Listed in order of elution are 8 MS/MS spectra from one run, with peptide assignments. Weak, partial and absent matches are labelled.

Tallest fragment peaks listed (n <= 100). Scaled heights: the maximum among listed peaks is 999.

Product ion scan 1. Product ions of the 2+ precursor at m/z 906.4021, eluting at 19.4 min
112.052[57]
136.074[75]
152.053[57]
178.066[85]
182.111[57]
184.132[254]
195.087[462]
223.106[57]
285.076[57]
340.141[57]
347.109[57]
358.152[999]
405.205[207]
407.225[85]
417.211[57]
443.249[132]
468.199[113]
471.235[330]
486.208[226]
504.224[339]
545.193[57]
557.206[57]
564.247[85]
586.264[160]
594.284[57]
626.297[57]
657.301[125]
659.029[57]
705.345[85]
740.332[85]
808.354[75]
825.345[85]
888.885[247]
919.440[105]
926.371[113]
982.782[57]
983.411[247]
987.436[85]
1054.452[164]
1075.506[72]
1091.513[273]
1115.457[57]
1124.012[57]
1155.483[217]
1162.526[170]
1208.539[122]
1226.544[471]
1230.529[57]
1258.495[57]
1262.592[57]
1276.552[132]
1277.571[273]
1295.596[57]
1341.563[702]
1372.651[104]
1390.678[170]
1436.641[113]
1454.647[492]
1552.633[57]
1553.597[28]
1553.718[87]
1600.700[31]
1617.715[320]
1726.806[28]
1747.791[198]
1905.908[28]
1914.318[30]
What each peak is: 407.23: y3 +M(ox)IK; 825.35: y6 +C(cam)EE; 983.41: y8 +GT; 1054.45: y9 +A; 1155.48: y10 +T; 1226.54: y11 +A; 1341.56: y12 +N(deam); 1454.65: y13 +L; 1617.72: y14 +Y; 195.09: b2 +GH; 358.15: b3 +Y; 471.24: b4 +L; 586.26: b5 +N(deam); 657.30: b6 +A; 987.44: b10; 1276.55: b12 +C(cam)E; 1552.63: b14 +EM(ox); 1208.54: y11-H2O; 1277.57: y12-CH4SO; 1436.64: y13-H2O; 1553.72: y14-CH4SO; 1600.70: y14-NH3; 340.14: b3-H2O; 740.33: b7-H2O; 1258.50: b12-H2O; 136.07: immonium Y
Possible peptides:
#1 GHYLN(deam)ATAGTC(cam)EEM(ox)IK (50%)
#2 GHYLN(deam)ATAGTC(cam)EEM(ox)LK (50%)

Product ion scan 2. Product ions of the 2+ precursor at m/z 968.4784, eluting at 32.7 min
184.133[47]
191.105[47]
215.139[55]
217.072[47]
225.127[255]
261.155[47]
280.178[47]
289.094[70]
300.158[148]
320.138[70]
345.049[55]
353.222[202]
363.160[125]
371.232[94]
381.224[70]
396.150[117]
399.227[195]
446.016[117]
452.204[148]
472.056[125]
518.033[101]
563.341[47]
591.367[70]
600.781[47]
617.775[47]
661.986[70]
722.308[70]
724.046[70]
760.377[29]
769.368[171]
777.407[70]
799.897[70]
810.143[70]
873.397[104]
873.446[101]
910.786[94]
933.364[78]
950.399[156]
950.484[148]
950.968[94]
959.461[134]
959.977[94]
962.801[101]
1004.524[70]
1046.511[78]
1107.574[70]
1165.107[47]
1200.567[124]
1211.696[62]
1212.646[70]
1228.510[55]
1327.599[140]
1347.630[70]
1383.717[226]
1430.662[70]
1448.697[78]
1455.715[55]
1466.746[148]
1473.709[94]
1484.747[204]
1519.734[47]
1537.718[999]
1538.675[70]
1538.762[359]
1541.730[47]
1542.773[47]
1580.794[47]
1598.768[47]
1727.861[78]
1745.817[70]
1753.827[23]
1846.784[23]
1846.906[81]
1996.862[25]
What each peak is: 191.11: y2 +TA; 1228.51: y11; 1327.60: y12 +V; 1537.72: y14 +PI; 769.37: y14²⁺; 300.16: b3 +ELG; 399.23: b4 +V; 1383.72: b12; 1484.75: b13 +T; 1598.77: b15 +GG; 799.90: b15²⁺; 873.45: b16²⁺ +F; 1846.91: b17 +T; 1519.73: y14-H2O; 760.38: y14-H2O²⁺; 225.13: b2-H2O; 1466.75: b13-H2O; 1580.79: b15-H2O; 1727.86: b16-H2O; 215.14: a2; 371.23: a4; 959.46: parent-H2O²⁺; 959.98: parent-NH3²⁺
Possible peptides:
#1 ELGVPIVM(ox)HDYLTGGFTA (95%)

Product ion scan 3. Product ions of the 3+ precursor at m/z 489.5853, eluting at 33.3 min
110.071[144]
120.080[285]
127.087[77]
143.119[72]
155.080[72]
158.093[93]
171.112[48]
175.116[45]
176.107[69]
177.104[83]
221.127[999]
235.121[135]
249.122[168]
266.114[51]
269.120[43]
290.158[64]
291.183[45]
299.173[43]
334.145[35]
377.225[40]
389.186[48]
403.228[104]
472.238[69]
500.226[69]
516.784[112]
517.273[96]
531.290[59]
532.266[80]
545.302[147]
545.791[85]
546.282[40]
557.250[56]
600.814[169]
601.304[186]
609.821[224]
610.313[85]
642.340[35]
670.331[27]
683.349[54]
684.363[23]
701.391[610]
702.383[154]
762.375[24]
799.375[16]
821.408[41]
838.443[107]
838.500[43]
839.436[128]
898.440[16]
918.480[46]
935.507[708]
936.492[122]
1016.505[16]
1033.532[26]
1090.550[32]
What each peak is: 175.12: y1 +R; 403.23: y3 +VE; 532.27: y4 +Q(deam); 702.38: y6 +GI; 839.44: y7 +H; 936.49: y8 +P; 1033.53: y9 +P; 517.27: y9²⁺; 1090.55: y10 +G; 545.79: y10²⁺; 609.82: y11²⁺ +Q; 683.35: y12²⁺ +F; 249.12: b2 +TF; 158.09: y1-NH3; 684.36: y6-H2O; 918.48: y8-H2O; 1016.51: y9-NH3; 600.81: y11-H2O²⁺; 601.30: y11-NH3²⁺; 221.13: a2; 127.09: internal GP-CO; 143.12: internal GI-CO; 155.08: internal GP; 171.11: internal GI; 110.07: immonium H; 120.08: immonium F
Possible peptides:
#1 TFQGPPHGIQ(deam)VER (75%)
#2 TFQ(deam)GPPHGIQVER (5%)

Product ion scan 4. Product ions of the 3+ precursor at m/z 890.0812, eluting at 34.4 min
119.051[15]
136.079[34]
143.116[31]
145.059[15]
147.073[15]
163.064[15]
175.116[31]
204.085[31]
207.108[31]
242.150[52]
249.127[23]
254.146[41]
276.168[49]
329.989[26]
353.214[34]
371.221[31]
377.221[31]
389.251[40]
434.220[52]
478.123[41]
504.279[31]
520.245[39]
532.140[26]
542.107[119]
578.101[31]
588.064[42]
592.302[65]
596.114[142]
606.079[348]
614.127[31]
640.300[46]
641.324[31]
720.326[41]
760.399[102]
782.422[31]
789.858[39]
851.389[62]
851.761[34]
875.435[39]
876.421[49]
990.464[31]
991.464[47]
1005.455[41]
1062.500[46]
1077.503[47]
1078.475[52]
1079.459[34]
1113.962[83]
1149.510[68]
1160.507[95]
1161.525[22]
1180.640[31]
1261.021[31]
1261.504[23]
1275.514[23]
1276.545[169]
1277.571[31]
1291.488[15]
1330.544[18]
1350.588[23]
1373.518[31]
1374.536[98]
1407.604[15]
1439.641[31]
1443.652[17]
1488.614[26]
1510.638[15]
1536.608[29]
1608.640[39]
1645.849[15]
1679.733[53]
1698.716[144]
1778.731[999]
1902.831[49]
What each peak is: 434.22: y4; 592.30: y6 +SA; 1005.46: y13; 1062.50: y14 +G; 1330.54: y16 +TS(ph); 1488.61: y18 +SA; 1149.51: y29²⁺; 1180.64: b15; 254.15: b3-H2O; 353.21: b4-H2O
Possible peptides:
#1 LASVPSGGGGGVAVASATS(ph)GGGGGGGASAAESK (30%)
#2 LASVPSGGGGGVAVASAT(ph)SGGGGGGGASAAESK (20%)
#3 LASVPSGGGGGVAVAS(ph)ATSGGGGGGGASAAESK (10%)

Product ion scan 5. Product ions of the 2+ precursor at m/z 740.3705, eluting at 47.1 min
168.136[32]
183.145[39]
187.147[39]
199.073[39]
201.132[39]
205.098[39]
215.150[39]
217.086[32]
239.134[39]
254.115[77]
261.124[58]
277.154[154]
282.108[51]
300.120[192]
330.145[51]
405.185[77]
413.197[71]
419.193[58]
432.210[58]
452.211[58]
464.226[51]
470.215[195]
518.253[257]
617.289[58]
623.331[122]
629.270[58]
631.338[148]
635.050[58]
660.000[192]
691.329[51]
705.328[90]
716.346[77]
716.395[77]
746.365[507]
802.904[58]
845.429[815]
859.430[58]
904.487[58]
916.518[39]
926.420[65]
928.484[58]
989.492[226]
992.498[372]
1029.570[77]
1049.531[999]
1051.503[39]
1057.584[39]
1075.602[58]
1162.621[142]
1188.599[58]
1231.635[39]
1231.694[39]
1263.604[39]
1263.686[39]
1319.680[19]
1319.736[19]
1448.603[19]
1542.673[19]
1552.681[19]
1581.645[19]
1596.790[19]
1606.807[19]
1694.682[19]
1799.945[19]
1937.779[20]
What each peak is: 518.25: y4; 631.34: y5 +L; 746.37: y6 +D; 845.43: y7 +V; 992.50: y8 +F; 1049.53: y9 +G; 1162.62: y10 +L; 217.09: b2 +ES; 623.33: y11-H2O²⁺; 199.07: b2-H2O; 300.12: b3-H2O; 413.20: b4-H2O; 617.29: b6-H2O; 205.10: internal GF; 419.19: internal GFVD
Possible peptides:
#1 ESTLGFVDLLRDD (99%)

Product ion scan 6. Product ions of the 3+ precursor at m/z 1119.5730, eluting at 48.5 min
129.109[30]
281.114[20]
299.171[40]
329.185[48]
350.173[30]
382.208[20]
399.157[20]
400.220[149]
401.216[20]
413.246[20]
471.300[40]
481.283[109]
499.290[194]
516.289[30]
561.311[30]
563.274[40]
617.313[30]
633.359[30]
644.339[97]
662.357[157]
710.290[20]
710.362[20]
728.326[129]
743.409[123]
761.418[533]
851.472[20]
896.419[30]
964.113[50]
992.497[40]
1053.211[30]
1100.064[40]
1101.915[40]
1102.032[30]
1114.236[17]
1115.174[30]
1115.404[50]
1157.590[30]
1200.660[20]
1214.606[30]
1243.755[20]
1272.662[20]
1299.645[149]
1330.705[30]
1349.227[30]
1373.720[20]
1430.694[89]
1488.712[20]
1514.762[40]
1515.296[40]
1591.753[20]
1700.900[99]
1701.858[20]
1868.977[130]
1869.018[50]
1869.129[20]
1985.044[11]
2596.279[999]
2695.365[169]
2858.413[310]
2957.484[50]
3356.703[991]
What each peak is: 1330.71: y12; 1700.90: y16; 1868.98: y18 +PA; 992.50: y19²⁺ +D; 1214.61: y23²⁺; 2596.28: y25 +PA; 2695.37: y26 +V; 2858.41: y27 +Y; 2957.48: y28 +V; 1514.76: y29²⁺ +A; 329.19: b3 +SIQ; 400.22: b4 +A; 499.29: b5 +V; 662.36: b6 +Y; 761.42: b7 +V; 1272.66: b12; 1373.72: b13 +T; 1488.71: b14 +D; 382.21: b4-H2O; 481.28: b5-H2O; 644.34: b6-H2O; 743.41: b7-H2O; 3356.70: parent; 299.17: internal QAV; 350.17: internal TTF
Possible peptides:
#1 SIQAVYVPADDLTDPAPATTFAHLDATTVLSR (90%)

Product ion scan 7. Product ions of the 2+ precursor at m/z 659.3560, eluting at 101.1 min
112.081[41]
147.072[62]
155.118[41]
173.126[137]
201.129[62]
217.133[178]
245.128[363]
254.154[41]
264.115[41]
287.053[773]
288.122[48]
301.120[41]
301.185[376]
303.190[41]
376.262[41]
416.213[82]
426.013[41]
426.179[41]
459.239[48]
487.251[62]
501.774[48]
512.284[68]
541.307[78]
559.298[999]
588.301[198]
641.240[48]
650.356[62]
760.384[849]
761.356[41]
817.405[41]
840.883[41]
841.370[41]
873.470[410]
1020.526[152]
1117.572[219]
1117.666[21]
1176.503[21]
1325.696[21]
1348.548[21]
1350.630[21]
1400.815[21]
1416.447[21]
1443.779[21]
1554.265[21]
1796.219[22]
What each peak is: 301.19: y3 +GPK; 416.21: y4 +D; 487.25: y5 +A; 588.30: y6 +T; 760.38: y8 +TA; 873.47: y9 +I; 1020.53: y10 +F; 1117.57: y11 +P; 559.30: y11²⁺; 501.77: y10-H2O²⁺; 173.13: a2; 650.36: parent-H2O²⁺; 217.13: internal PF-CO; 245.13: internal PF
Possible peptides:
#1 SLPFITATADGPK (99%)

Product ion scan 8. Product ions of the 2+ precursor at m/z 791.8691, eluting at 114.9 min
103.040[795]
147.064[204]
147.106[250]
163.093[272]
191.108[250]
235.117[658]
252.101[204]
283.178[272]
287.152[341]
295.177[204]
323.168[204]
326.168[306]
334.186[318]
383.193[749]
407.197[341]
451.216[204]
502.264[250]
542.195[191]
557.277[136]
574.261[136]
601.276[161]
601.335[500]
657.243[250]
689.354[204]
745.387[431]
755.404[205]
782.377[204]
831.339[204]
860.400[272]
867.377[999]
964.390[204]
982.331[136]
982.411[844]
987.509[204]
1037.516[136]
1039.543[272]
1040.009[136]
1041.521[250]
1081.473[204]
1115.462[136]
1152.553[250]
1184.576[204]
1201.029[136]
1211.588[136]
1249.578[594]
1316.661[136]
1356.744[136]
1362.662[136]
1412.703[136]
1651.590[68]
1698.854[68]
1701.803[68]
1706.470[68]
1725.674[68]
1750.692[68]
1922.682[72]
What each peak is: 657.24: y6; 867.38: y8 +PL; 982.41: y9 +D; 1081.47: y10 +V; 1249.58: y12 +PA; 502.26: b5; 601.34: b6 +V; 1041.52: b10; 1316.66: b13 +STS; 964.39: y9-H2O; 1211.59: b12-H2O; 383.19: internal PAVD
Possible peptides:
#1 GIYPAVDPLDSTSTM(ox) (99%)

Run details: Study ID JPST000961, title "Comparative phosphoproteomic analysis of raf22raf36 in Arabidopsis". The sample material stems from Arabidopsis thaliana. Phosphopeptide-enriched protein digests from Arabidopsis plants analysed by LC-MS/MS on a TripleTOF 5600. The protease used was trypsin. Run on TripleTOF 5600.